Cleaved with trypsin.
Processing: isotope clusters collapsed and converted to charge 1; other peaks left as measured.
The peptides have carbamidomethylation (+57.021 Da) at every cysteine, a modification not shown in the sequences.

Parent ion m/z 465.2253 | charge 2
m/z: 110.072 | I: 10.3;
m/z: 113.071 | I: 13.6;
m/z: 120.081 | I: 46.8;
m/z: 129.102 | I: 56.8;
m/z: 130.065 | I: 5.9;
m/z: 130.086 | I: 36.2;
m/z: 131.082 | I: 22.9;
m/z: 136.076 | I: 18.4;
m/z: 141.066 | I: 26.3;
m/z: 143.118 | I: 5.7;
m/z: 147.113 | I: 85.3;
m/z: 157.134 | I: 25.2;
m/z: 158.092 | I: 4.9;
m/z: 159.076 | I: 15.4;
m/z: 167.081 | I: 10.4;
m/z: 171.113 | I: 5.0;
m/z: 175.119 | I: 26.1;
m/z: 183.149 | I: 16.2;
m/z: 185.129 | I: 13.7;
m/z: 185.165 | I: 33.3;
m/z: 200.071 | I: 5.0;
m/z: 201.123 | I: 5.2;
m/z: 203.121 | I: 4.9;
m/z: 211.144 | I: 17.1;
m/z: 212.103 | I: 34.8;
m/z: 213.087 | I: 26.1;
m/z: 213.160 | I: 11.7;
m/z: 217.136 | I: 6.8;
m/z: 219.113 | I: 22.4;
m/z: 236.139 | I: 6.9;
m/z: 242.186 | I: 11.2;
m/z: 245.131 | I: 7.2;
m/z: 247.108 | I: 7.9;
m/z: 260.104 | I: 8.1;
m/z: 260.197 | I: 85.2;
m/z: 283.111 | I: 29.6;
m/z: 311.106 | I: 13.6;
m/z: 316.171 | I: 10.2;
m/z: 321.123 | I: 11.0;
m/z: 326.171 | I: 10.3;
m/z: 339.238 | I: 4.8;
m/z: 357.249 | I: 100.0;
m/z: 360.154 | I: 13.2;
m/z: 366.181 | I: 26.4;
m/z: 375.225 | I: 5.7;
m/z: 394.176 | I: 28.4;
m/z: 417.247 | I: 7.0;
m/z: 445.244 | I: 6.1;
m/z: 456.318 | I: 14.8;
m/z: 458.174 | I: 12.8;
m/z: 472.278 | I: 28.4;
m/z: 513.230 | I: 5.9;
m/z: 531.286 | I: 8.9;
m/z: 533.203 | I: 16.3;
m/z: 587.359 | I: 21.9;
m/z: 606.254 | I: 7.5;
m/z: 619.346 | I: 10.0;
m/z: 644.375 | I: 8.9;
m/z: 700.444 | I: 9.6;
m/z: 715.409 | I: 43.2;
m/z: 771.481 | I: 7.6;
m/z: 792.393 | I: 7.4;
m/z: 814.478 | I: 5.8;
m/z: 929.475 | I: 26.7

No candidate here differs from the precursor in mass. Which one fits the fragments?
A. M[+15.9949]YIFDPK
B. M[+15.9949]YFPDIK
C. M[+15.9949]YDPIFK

M[+15.9949]YFPDIK (B). A count of matched b and y ions gives 3 for A, 7 for B and 3 for C.

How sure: 0.99
Matched peaks:
120.081  Imm-F
129.102  y1-H2O
130.086  y1-NH3
136.076  Imm-Y
147.113  y1
242.186  y2-H2O
247.108  b2-CH4SO
260.197  y2
283.111  a2
311.106  b2
326.171  PDI internal
360.154  FPD internal
375.225  y3
394.176  b3-CH4SO
458.174  b3
472.278  y4
606.254  b5-CH4SO
619.346  y5